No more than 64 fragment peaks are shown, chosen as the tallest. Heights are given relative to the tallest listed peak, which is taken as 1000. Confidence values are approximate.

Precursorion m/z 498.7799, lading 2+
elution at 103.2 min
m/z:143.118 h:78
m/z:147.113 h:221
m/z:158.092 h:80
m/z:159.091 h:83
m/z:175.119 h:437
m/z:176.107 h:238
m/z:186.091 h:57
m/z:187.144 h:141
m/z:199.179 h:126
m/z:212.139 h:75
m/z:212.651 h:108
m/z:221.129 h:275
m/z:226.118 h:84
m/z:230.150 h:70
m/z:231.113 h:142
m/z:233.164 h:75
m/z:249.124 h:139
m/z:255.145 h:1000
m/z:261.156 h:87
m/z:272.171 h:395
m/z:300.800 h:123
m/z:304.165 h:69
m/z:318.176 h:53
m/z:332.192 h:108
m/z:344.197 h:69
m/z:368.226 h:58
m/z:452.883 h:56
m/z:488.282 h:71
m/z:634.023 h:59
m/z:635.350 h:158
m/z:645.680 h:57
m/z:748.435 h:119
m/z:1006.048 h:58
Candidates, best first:
- FTLFGVANK (very strong)
Calculated monoisotopic mass: 995.5440 Da
Mass error: +1.2 ppm
Intensity explained: 30%
Bonds covered: 6 of 8
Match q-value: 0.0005
Measured neutral mass: 995.545 Da
Order not fixed by the main ion series: F1-T2, G5-V6
Annotated peaks: y1 (147.113), a2 (221.129), b2-H2O (231.113), b2 (249.124), y2 (261.156), internal-FGV (304.165), y6²⁺ (318.176), y3 (332.192), b3-H2O (344.197), y5 (488.282), y6 (635.350), y7 (748.435)

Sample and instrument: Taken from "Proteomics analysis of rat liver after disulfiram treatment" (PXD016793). The sample was taken from Rattus norvegicus. Recorded for this sample: strain: Sprague-Dawley; material: liver; treatment: disulfiram; dose: 100 mg/kg body weight; medium: standard diet; time: 12 weeks. Digestion of the proteins employed trypsin. Recorded with HCD fragmentation (instrument: Q Exactive).